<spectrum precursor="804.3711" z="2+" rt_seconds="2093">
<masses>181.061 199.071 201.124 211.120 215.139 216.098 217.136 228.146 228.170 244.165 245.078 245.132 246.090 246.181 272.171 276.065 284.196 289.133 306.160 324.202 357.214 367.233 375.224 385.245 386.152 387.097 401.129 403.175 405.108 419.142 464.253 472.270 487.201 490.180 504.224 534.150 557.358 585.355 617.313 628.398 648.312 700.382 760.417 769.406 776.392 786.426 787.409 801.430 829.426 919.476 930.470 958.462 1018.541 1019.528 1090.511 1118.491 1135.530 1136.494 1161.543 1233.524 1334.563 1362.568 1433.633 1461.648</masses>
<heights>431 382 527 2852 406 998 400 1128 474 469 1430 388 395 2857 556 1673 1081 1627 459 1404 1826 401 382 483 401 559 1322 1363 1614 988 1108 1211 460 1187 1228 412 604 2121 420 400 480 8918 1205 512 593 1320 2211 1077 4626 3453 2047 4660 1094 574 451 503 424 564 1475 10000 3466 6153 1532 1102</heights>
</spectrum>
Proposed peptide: ARLMLDEEC[Carbamidomethyl]DEVK
Chance of being right: 99%
Other possibilities: none in contention
Mods: carbamidomethylation on C9
Precursor mass error: -3.4 ppm
Matched intensity: 64%
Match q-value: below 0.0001
Residues the ladder does not order: A1-R2, L3-M4
Peak identities:
1233.524	b10
700.382	b6
1362.568	b11
958.462	b8
829.426	b7
246.181	y2
211.120	b2-NH3
585.355	b5
930.470	a8
357.214	y3-H2O
276.065	internal C[Carbamidomethyl]D
405.108	internal EC[Carbamidomethyl]D
1433.633	a12
245.078	internal DE
324.202	b3-NH3
472.270	b4
228.146	b2
1461.648	b12
801.430	a7
557.358	a5
387.097	internal EC[Carbamidomethyl]D-H2O
1118.491	b9
228.170	y2-H2O
487.201	internal LDEE
534.150	internal DEEC[Carbamidomethyl]
217.136	internal LM-CO
245.132	internal LM
375.224	y3

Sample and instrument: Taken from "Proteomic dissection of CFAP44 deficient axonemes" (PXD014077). The sample is from Leishmania mexicana MHOM/GT/2001/U1103. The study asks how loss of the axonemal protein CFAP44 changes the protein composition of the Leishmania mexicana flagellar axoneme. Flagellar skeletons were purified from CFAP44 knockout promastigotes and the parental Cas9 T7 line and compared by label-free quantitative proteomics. The sample: strain: MHOM/GT/2001/U1103 Cas9 T7; material: flagellar skeletons (axonemes) of promastigotes; genotype: parental (Cas9 T7); extract: detergent- and salt-insoluble flagellar skeleton fraction. Cleavage enzyme: trypsin. MS/MS on Q Exactive, fragmentation by HCD.